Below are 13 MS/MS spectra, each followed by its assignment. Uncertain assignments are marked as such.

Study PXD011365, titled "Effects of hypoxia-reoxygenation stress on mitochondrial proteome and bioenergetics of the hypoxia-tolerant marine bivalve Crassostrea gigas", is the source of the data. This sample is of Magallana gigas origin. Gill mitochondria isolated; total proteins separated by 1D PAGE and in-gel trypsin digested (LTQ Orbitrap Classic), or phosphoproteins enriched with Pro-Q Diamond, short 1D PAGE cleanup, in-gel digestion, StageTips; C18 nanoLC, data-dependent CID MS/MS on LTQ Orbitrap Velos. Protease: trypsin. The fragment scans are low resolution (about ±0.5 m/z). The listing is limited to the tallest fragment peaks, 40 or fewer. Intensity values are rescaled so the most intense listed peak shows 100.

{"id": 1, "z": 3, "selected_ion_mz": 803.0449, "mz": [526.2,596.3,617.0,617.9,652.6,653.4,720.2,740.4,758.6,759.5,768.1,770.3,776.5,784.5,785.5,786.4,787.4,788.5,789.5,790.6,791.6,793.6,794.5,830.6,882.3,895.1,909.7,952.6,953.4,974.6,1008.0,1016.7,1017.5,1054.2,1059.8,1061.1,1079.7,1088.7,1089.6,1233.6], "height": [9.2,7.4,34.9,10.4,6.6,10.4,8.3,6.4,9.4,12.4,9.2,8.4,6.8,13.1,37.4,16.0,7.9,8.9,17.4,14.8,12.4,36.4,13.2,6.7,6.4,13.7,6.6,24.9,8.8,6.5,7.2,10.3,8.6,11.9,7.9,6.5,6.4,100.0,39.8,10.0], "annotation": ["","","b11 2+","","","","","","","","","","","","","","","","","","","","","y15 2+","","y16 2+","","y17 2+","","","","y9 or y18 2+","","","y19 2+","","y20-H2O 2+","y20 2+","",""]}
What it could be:
1. MVGSQDEDLQEASAGC[Carbamidomethyl]IGNIRR as its M+1 isotope - 0.90
Share of listed intensity explained: 34% | Cleavages seen: 6 of 21 | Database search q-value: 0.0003

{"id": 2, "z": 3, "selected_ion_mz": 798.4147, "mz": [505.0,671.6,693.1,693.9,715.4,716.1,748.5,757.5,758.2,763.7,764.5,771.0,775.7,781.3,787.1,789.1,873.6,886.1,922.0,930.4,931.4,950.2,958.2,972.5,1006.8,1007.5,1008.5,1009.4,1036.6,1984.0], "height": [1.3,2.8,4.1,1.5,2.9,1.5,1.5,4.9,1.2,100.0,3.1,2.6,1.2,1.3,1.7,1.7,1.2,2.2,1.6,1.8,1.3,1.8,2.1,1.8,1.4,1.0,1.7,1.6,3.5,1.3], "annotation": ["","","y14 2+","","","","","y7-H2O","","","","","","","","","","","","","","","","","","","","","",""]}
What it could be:
1. QAAIAAGVQ[Deamidated]VVPGSDGPVASIEEAR - 0.20
2. QAAIAAGVQVVPGSDGPVASIEEAR[Deamidated] - 0.10
3. Q[Deamidated]AAIAAGVQVVPGSDGPVASIEEAR - 0.05

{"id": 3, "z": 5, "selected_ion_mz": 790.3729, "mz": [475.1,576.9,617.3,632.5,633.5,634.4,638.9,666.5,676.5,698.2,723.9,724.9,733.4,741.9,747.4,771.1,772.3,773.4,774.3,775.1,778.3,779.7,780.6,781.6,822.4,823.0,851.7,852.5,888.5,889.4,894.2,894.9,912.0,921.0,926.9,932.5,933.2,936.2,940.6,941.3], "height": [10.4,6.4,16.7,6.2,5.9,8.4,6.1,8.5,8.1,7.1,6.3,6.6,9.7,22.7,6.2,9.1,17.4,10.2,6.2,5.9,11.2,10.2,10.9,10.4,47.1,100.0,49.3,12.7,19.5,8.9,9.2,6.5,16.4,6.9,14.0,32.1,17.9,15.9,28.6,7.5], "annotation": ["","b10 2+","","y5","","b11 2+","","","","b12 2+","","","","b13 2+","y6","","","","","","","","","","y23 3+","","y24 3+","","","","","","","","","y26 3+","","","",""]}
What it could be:
1. TSDSEEKM[Oxidation]EVDQSPPEAGDNKVEKPSQGALDQTVER as its M+1 isotope - 0.50

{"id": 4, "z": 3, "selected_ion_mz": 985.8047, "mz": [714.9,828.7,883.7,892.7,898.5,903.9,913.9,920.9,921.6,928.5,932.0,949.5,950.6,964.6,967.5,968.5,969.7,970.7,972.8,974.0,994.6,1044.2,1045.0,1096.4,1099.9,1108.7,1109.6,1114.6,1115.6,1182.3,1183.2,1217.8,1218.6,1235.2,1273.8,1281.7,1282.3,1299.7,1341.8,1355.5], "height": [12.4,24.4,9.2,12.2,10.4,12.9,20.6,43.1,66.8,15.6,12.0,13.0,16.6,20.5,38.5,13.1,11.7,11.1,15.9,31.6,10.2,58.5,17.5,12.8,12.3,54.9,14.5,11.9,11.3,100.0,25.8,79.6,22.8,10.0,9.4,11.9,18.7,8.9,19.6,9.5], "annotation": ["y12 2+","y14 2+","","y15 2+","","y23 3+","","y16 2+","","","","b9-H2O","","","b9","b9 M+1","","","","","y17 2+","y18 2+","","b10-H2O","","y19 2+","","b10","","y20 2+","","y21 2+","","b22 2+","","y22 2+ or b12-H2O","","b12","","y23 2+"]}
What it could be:
1. SGTFQAFEVFGQNLLQNEHYASPDVR as its M+1 isotope - 0.75
2. SGTFQAFEVFGQN[Deamidated]LLQNEHYASPDVR - 0.05

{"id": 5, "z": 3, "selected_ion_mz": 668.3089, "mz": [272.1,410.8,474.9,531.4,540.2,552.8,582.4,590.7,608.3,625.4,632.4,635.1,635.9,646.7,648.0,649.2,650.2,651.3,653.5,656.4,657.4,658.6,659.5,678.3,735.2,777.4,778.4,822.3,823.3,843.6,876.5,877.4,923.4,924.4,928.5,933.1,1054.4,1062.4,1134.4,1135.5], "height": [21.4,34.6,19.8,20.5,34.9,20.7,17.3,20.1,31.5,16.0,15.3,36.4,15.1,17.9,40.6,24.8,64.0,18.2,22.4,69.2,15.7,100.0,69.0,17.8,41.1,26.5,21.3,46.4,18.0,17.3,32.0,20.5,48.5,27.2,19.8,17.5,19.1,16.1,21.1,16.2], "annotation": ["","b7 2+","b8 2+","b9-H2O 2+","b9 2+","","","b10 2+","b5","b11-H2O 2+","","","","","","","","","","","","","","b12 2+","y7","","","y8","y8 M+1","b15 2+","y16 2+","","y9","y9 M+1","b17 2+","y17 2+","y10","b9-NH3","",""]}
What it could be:
1. HLKDNPDQMTSSSEDGIK as its M+1 isotope - 0.90
Share of listed intensity explained: 43% | Cleavages seen: 11 of 17

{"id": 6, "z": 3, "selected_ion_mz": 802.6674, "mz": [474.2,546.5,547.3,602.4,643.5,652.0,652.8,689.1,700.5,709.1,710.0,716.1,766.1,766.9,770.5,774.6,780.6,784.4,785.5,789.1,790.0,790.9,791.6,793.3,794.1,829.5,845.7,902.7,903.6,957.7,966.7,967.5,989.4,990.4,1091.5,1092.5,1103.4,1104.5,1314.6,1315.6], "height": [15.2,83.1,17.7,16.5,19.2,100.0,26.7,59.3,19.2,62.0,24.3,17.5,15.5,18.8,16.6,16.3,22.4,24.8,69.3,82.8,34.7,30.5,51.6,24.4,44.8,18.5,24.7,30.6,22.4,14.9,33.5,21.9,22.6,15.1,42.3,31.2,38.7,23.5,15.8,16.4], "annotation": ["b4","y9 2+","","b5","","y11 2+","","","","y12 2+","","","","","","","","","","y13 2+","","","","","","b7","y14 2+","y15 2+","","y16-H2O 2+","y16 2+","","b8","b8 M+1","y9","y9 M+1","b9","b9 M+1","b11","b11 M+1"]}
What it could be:
1. C[Carbamidomethyl]DVVQNLC[Carbamidomethyl]NPNPC[Carbamidomethyl]QNGAEC[Carbamidomethyl]R as its M+1 isotope - 0.75
2. C[Carbamidomethyl]DVVQNLC[Carbamidomethyl]NPNPC[Carbamidomethyl]QN[Deamidated]GAEC[Carbamidomethyl]R - 0.05
Protein's organism: Magallana gigas

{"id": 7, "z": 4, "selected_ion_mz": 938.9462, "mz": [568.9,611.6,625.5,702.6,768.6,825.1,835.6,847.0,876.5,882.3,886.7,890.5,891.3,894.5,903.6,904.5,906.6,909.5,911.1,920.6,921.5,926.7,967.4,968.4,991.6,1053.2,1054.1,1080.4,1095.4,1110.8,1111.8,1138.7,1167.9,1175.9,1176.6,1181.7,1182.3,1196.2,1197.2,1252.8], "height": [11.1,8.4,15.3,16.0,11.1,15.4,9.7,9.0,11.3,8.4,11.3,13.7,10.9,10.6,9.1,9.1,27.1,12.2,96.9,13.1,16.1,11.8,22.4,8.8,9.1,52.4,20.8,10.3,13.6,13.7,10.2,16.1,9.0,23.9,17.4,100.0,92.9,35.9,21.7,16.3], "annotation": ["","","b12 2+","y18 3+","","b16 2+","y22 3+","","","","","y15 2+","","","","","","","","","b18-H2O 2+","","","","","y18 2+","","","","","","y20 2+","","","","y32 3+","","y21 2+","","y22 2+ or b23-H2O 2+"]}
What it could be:
1. LPPDGVVSHEFALN[Deamidated]GNPNNPYC[Carbamidomethyl]QGIEGVLESYHK - 0.45
2. LPPDGVVSHEFALNGN[Deamidated]PNNPYC[Carbamidomethyl]QGIEGVLESYHK - 0.10

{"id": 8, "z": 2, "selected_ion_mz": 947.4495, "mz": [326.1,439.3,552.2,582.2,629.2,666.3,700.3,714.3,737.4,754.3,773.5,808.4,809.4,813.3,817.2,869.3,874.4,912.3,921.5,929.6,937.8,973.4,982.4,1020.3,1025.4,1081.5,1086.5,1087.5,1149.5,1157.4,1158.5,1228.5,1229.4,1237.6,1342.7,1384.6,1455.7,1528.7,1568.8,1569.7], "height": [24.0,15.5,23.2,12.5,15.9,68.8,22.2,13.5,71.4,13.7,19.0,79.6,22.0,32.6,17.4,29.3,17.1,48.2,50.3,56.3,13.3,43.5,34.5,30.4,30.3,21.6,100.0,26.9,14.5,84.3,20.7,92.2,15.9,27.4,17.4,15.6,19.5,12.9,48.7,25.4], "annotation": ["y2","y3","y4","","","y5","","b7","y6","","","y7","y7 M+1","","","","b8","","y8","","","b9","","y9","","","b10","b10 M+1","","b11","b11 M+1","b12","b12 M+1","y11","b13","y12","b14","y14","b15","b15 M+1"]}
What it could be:
1. HDLGSFGC[Carbamidomethyl]VLAANLIC[Trioxidation]R - 0.85
Share of listed intensity explained: 72% | Cleavages seen: 12 of 16

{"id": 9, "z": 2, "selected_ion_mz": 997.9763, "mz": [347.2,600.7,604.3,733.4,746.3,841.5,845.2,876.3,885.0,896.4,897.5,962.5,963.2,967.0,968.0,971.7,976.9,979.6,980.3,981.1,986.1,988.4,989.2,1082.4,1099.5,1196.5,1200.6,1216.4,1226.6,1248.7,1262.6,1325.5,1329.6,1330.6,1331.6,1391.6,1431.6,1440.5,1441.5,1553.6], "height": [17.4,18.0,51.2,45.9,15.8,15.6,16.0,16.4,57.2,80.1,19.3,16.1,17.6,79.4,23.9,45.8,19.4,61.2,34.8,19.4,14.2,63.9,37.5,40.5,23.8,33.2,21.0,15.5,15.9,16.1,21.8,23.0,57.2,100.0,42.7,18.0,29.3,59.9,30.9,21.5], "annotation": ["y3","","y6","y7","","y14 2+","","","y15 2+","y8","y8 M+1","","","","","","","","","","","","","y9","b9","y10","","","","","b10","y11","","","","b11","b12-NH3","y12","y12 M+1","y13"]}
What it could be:
1. LISQIDENWYEGSLN[Deamidated]GR - 0.95
Share of listed intensity explained: 43% | Cleavages seen: 11 of 16 | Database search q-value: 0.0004

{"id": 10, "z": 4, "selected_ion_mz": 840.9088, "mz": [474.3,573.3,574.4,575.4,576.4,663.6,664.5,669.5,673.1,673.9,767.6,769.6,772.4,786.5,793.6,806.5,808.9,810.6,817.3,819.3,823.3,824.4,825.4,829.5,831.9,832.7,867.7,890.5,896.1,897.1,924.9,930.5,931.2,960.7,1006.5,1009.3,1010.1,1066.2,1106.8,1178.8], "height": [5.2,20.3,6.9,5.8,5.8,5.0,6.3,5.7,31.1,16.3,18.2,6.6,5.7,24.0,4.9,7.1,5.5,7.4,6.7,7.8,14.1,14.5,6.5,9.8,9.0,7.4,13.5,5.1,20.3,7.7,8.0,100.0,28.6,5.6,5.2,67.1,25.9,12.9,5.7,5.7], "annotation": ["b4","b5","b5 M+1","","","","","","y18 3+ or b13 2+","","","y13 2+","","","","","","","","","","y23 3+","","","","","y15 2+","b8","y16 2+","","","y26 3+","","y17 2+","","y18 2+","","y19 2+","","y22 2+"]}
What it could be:
1. TKEDVPGYN[Deamidated]GPANPEGPVYSVPVKDNPPHER - 0.30
2. TKEDVPGYNGPAN[Deamidated]PEGPVYSVPVKDNPPHER - 0.05

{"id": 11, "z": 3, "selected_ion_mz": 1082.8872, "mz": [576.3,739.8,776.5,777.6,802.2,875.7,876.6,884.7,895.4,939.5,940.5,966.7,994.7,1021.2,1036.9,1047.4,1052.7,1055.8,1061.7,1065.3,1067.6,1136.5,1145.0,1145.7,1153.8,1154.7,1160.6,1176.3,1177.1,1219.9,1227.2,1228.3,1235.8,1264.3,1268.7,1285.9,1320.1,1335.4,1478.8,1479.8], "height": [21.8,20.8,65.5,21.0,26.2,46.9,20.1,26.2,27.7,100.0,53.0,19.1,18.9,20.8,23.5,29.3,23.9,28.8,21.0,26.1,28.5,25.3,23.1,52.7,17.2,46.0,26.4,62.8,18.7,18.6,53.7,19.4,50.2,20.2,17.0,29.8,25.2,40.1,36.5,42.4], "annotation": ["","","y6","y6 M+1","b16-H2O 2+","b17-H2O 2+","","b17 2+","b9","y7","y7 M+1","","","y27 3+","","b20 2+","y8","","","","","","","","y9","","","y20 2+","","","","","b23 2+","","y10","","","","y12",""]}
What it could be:
1. ALHEAQSGTPGPVFVEFPIDTLYPYELVR as its M+1 isotope - 0.60
2. ALHEAQ[Deamidated]SGTPGPVFVEFPIDTLYPYELVR - 0.15

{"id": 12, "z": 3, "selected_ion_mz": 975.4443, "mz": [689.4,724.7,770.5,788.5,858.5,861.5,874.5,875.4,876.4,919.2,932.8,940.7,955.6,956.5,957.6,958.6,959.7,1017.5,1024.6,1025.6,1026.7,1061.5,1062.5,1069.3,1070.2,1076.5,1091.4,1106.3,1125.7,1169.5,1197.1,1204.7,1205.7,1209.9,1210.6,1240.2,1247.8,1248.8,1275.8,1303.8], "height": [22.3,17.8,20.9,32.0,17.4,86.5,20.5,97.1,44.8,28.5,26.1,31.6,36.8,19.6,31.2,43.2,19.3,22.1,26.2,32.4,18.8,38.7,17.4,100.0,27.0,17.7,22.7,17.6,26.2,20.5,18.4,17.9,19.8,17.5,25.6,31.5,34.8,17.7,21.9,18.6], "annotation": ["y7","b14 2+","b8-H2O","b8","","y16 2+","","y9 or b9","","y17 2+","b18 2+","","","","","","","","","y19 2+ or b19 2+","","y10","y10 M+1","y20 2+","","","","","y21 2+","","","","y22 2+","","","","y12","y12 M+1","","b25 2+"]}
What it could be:
1. GVSSIAC[Carbamidomethyl]ISVNDPFVMDAWGENQGAN[Deamidated]GK - 0.45
2. GVSSIAC[Carbamidomethyl]ISVNDPFVMDAWGEN[Deamidated]QGANGK - 0.25
3. GVSSIAC[Carbamidomethyl]ISVNDPFVMDAWGENQ[Deamidated]GANGK - 0.15
Protein's organism: Magallana gigas

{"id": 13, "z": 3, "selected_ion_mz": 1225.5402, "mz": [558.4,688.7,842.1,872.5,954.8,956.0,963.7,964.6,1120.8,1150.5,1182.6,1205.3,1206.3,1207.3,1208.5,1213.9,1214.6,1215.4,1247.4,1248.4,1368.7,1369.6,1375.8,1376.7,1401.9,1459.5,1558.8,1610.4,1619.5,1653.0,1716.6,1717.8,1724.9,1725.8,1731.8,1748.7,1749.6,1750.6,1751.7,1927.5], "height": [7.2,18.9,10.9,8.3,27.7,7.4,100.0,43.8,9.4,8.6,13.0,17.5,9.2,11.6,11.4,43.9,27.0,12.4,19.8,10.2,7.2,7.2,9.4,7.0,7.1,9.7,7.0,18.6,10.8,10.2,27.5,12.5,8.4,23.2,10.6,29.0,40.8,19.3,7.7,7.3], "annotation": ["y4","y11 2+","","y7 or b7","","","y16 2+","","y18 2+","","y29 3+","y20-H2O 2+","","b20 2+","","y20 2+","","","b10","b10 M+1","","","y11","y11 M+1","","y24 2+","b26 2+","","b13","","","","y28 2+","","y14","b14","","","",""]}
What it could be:
1. KPDDWDDEMDGEWEPPQIDNPEYKGEWKPK as its M+1 isotope - 0.75
2. KPDDWDDEMDGEWEPPQ[Deamidated]IDNPEYKGEWKPK - 0.05
3. KPDDWDDEMDGEWEPPQIDN[Deamidated]PEYKGEWKPK - 0.05